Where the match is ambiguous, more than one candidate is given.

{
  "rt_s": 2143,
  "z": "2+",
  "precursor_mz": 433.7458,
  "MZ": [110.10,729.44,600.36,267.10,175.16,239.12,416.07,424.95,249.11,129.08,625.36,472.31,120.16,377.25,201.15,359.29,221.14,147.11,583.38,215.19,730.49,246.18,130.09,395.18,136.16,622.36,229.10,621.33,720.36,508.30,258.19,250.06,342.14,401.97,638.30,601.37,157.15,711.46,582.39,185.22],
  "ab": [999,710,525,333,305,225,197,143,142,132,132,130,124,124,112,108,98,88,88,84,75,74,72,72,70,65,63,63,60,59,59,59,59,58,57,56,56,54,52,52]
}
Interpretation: HEQILAR [0.99]
Elemental formula: C37H63N13O11; Calculated mass: 865.4770 Da; Precursor mass error: +0.1 ppm; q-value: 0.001; Measured neutral mass: 865.477 Da; Stretches of unproven order: none
Annotated peaks: 157.15 -> y(1)-H2O; 175.16 -> y(1); 229.10 -> y(2)-NH3; 239.12 -> a(2); 246.18 -> y(2); 249.11 -> b(2)-H2O; 267.10 -> b(2); 342.14 -> y(3)-NH3; 359.29 -> y(3); 377.25 -> b(3)-H2O; 395.18 -> b(3); 424.95 -> prec-H2O²⁺; 472.31 -> y(4); 508.30 -> b(4); 582.39 -> y(5)-H2O; 583.38 -> y(5)-NH3; 600.36 -> y(5); 601.37 -> y(5) 13C; 621.33 -> b(5); 711.46 -> y(6)-H2O; 729.44 -> y(6); 730.49 -> y(6) 13C

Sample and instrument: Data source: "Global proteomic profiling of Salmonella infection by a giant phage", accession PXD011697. Organism of origin: Salmonella phage SPN3US. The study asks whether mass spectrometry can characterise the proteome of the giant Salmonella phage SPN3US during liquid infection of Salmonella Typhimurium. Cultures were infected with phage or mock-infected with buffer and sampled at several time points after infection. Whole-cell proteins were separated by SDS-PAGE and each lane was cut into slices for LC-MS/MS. Sample details: material: cells; medium: M9CA medium with glucose. The protein sample was treated with trypsin for digestion. Acquired on Orbitrap Fusion Lumos. Fragment tolerance: 0.5 m/z.